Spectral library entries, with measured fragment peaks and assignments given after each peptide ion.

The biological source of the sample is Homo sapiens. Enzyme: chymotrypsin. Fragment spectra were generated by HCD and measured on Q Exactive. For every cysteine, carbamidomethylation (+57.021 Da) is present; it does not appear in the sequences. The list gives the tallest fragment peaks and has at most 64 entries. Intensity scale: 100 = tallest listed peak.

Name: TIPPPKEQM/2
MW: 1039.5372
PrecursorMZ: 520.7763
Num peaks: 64
120.081 16
126.055 8
129.102 6
130.065 2
136.075 2
142.122 1
143.117 2
150.058 4 y1
159.092 5
166.086 12
167.118 3 int. PP-CO
187.144 54 a2
188.070 9
195.113 7 int. PP
205.097 2
215.139 12 b2
226.155 2 int. PK
253.118 2
260.106 1 y2-H2O
266.149 2
271.151 3
272.134 4
278.116 1 y2
309.192 2
316.655 2 y5^2
323.206 1 int. PPK
329.650 1
330.671 2
339.184 1
348.190 5
356.670 2 y6-NH3^2
365.183 38 y6^2
366.704 2
367.199 2
381.197 1
387.161 1
405.197 4 y7-NH3^2
407.159 1 y3
413.709 100 y7^2
420.259 2 int. PPPK
452.249 1 int. PPKE
483.255 2 int. PKEQ
531.290 4
549.301 2 int. PPPKE
553.718 1
557.288 1
564.292 2
569.289 1
580.308 2 int. PPKEQ
583.797 1
596.744 1
610.739 3
631.749 1
632.307 28 y5
640.261 1
645.249 3
654.259 2
677.365 3 int. PPPKEQ
680.266 2
688.768 1
695.370 2
712.331 1 y6-NH3
729.359 47 y6
826.411 38 y7
Posterior probability: 99%

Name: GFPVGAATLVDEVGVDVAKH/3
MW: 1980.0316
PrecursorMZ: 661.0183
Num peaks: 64
120.081 100 immonium F
129.102 22
132.102 17
136.076 39
156.076 22 y1
165.054 27
166.086 32
169.133 42
177.102 39 a2
182.081 48
183.149 10
197.129 20
199.180 17
205.098 13 b2
211.144 11
215.102 8
219.134 8
227.176 11
229.155 34
233.165 29
245.076 10
251.150 14
260.107 7
261.159 22
279.170 12
295.165 11
298.176 12
316.186 7
325.186 10 int. PVGA
355.213 15 y3
363.200 8 y7^2
364.233 14
396.224 15 int. PVGAA
412.733 7 y8^2
429.271 10
470.261 7
497.269 7 int. PVGAAT
500.265 47
526.323 10
569.304 11 y5
592.364 8
592.987 18 y18^3
593.321 25 y18^3 M+1
610.357 15
631.308 7
691.374 9 y13^2
709.425 8
725.392 41 y7
790.917 26 y16^2
822.430 7
824.457 24 y8
840.451 8 y17^2
875.426 16
888.978 12 y18^2
893.438 7
932.442 30
935.485 9 y9-H2O
953.498 21 y9
958.524 26
1061.478 25
1068.536 24 y10
1071.604 8
1167.600 11 y11
1216.638 8
Posterior probability: 99%

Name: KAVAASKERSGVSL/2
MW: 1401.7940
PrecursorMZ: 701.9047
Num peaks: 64
129.102 82
138.055 21
147.076 6
155.118 20
171.113 9 int. AV
182.129 9 b2-H2O
183.113 8 b2-NH3
183.149 15
200.139 16 b2
202.053 21
219.080 37
219.134 12 y2
242.150 10 int. AVA
246.127 17
274.122 10
281.197 16 b3-H2O
283.128 9
284.124 13
299.207 32 b3
302.133 6
342.249 7 a4
348.122 47
355.161 17
370.245 32 b4
403.165 12
413.287 7 a5
419.159 28
441.282 33 b5
465.200 8
502.193 9
517.286 7 y10^2
520.206 12
528.315 9 b6
552.805 12 y11^2
578.844 18
579.355 7
592.841 43 b12^2
600.310 11
602.337 58 y12^2
603.983 6
618.362 17 y6
627.338 11
635.821 14
636.354 32 b13^2
637.857 52 y13^2
645.363 33
656.412 9 b7
683.263 10
684.391 8
688.910 14
692.356 10
692.900 41 p-H2O^2
693.398 49 p-H2O^2 M+1
742.419 35
747.401 26 y7
870.513 8
875.494 25 y8
962.527 76 y9
999.549 7
1033.563 80 y10
1104.600 100 y11
1128.594 9
1203.669 39 y12
1274.702 33 y13
Posterior probability: 99%